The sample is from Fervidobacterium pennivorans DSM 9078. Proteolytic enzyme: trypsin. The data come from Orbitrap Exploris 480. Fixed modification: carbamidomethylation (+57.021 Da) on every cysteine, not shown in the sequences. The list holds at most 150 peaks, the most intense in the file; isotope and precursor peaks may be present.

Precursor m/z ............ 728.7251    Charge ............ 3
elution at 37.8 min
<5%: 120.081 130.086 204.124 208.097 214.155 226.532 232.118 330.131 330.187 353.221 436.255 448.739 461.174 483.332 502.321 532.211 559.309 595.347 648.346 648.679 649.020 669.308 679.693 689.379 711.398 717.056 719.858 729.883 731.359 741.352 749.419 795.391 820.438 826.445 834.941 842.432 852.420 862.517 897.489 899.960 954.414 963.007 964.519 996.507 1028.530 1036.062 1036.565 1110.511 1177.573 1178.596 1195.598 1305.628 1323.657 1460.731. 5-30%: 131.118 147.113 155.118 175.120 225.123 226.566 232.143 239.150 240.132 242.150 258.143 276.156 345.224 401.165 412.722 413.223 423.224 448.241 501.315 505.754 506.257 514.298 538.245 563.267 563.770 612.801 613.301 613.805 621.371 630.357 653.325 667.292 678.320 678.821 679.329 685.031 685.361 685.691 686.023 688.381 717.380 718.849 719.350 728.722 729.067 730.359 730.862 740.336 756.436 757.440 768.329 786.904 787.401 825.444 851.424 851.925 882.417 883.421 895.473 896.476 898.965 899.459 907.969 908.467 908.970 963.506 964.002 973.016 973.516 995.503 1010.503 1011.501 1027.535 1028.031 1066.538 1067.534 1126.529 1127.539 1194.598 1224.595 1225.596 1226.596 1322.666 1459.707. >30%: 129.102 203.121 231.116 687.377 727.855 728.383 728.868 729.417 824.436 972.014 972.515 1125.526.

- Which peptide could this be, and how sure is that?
  IQKLEIHQQALSKEDFEK - 99%

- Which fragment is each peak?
  147.113 y1, 276.156 y2, 423.224 y3, 538.245 y4, 667.292 y5, 795.391 y6, 882.417 y7, 995.503 y8, 1066.538 y9, 1194.598 y10, 1322.666 y11, 1459.707 y12, 730.359 y12 2+, 786.904 y13 2+, 851.424 y14 2+, 907.969 y15 2+, 972.014 y16 2+, 648.346 y16 3+, 242.150 b2, 483.332 b4, 862.517 b7, 595.347 b10 2+, 129.102 y1-H2O, 130.086 y1-NH3, 258.143 y2-H2O, 1177.573 y10-NH3, 1305.628 y11-NH3, 653.325 y11-NH3 2+, 842.432 y14-H2O 2+, 898.965 y15-H2O 2+, 963.007 y16-H2O 2+, 963.506 y16-NH3 2+, 1027.535 y17-NH3 2+, 225.123 b2-NH3, 353.221 b3-NH3, 214.155 a2, 728.722 parent 3+, 120.081 imm(F), 648.679 y16 3+ iso1, 730.862 y12 2+ iso1, 731.359 y12 2+ iso2, 787.401 y13 2+ iso1, 851.925 y14 2+ iso1, 852.420 y14 2+ iso2, 883.421 y7 iso1, 908.467 y15 2+ iso1, 908.970 y15 2+ iso2, 964.002 y16-NH3 2+ iso1, 972.515 y16 2+ iso1, 973.016 y16 2+ iso2, 973.516 y16 2+ iso3, 996.507 y8 iso1, 1028.031 y17-NH3 2+ iso1, 1028.530 y17-NH3 2+ iso2, 1067.534 y9 iso1, 1195.598 y10 iso1